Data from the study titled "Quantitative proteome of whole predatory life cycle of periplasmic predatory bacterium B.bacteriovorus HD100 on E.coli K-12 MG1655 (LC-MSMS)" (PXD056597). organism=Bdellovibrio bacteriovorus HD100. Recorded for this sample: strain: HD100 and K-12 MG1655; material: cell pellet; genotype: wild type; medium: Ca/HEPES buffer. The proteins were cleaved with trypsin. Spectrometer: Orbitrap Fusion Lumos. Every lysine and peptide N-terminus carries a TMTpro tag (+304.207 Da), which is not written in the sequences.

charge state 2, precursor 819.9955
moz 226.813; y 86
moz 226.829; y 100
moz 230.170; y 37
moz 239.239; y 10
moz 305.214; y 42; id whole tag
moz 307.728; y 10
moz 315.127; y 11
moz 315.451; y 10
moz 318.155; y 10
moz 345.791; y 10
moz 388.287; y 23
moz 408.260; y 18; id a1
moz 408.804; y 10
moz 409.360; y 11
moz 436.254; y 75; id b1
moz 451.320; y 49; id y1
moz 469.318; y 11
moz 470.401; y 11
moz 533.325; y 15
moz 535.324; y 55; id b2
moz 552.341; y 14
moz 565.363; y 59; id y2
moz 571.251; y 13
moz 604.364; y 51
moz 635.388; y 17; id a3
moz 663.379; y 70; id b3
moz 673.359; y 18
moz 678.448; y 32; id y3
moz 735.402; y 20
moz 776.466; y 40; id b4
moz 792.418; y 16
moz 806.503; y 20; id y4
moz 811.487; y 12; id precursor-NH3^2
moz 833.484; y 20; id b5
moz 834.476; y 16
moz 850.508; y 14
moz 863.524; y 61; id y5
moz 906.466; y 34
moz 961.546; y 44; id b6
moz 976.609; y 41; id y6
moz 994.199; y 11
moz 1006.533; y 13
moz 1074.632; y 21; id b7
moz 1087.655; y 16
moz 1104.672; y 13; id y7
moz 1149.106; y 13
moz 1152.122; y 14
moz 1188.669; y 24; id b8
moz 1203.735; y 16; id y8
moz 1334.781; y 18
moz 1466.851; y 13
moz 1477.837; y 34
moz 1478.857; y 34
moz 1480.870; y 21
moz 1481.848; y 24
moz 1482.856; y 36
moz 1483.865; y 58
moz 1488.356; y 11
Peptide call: MVQIGQINK 99%
Modifications: only the fixed ones; Chemical formula: C60[13C]14H129N15[15N]4O19S; Precursor mass error: -1.2 ppm; Intensity explained: 45%; Bond coverage: 8 of 8; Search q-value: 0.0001; Protein: Nucleic acid binding protein (Bd1395, Q6MN66); Order not fixed by the main ion series: none
Probable co-eluting peptide: EVAMGNVGYQDSLDANEAIR, charge 3, m/z 819.40; its peaks: b2 533.325, b3 604.364, y6 673.359, b4 735.402, b6 906.466